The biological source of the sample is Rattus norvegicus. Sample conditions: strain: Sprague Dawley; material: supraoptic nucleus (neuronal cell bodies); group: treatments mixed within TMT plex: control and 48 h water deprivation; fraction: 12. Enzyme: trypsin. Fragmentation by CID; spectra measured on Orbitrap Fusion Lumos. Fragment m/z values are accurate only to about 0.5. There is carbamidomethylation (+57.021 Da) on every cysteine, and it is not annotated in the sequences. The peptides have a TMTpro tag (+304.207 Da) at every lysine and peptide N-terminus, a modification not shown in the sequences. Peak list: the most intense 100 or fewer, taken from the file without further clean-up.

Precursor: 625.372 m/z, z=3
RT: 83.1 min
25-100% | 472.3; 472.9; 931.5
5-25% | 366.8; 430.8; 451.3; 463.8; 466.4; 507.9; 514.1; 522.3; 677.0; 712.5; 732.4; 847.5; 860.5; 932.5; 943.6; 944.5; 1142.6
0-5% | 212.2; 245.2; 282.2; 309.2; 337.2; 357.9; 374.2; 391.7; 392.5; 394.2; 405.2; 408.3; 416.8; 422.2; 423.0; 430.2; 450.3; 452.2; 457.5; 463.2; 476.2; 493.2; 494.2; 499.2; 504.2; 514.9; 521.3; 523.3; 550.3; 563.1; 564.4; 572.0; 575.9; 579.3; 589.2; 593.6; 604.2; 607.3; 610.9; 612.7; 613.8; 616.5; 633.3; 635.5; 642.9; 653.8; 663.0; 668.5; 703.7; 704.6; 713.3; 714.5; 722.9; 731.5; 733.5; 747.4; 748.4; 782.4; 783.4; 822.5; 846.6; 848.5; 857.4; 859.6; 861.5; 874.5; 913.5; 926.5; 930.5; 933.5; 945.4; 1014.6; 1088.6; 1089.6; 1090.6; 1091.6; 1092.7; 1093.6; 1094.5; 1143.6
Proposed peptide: AQENIAPNPLAK (near certain)
Modified residues: only the fixed ones; Explained intensity: 72%; Order taken from the database: A1-N4, P7-N8, P9-L10
Fragment ions: 472.3: y6++ | 931.5: b6 | 932.5: b6 iso1 | 466.4: b6++ | 522.3: y2 | 451.3: y1 | 732.4: y4 | 430.8: b5++ | 712.5: b11++ | 366.8: y4++ | 943.6: y6 | 677.0: b10++ or y10-H2O++ | 507.9: y7++ | 860.5: b5 | 944.5: y6 iso1 | 1142.6: b8 | 747.4: b4 | 572.0: b8++ | 523.3: y2 iso1 | 733.5: y4 iso1 | 861.5: b5 iso1 | 1143.6: b8 iso1 | 564.4: y8++ | 452.2: y1 iso1 | 748.4: b4 iso1